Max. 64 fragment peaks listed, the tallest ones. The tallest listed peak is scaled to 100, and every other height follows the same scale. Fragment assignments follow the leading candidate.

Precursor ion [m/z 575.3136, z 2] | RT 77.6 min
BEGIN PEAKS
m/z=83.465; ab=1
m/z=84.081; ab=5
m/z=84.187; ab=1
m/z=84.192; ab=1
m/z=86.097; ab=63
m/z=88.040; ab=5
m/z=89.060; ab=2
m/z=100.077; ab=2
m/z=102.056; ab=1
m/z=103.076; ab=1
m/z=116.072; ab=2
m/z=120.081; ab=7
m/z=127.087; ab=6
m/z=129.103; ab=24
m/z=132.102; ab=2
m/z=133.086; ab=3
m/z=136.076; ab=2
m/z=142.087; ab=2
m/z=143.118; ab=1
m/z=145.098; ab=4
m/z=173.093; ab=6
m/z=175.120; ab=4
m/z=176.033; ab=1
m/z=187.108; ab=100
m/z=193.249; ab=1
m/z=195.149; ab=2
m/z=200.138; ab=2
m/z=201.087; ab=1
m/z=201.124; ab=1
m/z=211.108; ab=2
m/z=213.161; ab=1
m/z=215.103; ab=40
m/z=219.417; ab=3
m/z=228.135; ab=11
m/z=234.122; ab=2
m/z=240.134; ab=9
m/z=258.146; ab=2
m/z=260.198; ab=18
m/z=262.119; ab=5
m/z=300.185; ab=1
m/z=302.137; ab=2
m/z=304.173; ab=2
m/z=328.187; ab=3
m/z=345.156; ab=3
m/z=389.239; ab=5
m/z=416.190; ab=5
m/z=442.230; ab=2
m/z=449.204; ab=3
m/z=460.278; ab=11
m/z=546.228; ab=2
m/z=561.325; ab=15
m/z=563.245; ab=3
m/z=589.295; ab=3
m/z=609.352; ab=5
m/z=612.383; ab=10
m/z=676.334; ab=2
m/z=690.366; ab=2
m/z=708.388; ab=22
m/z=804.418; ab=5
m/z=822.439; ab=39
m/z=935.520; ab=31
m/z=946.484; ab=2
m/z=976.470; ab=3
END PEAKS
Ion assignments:
- y1, 132.102
- y2, 260.198
- y3, 389.239
- y4, 460.278
- y5, 561.325
- y6, 708.388
- y7, 822.439
- y8, 935.520
- b2, 215.103
- b3, 328.187
- b4, 442.230
- b5, 589.295
- y7-H2O, 804.418
- a1, 88.040
- a2, 187.108
- internal TA-CO, 145.098
- internal TA, 173.093
- internal IN-CO, 200.138
- internal AE, 201.087
- internal VI, 213.161
- internal IN, 228.135
- internal NF-CO, 234.122
- internal EK-H2O, 240.134
- internal EK, 258.146
- internal NF, 262.119
- internal TAE, 302.137
- internal FTAE, 449.204
- imm. K-NH3, 84.081
- imm. L/I, 86.097
- imm. E, 102.056
- imm. F, 120.081
Leading candidate: DVINFTAEKL
Estimated probability: 0.99
Mods: none | Molecular formula: C52H84N12O17 | Calculated mass: 1148.6077 Da | Precursor mass error: +4.3 ppm | Intensity explained: 80% | Cleavages seen: 8 of 9 | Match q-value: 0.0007 | Taxon: Homo sapiens | Measured neutral mass: 1148.613 Da

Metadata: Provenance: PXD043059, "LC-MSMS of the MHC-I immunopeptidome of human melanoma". Taxonomy: Homo sapiens. Recorded for this sample: extract: MHC class I immunoprecipitated peptides. Data were acquired on peptides that had not been treated with a protease. For these measurements the instrument was orbitrap.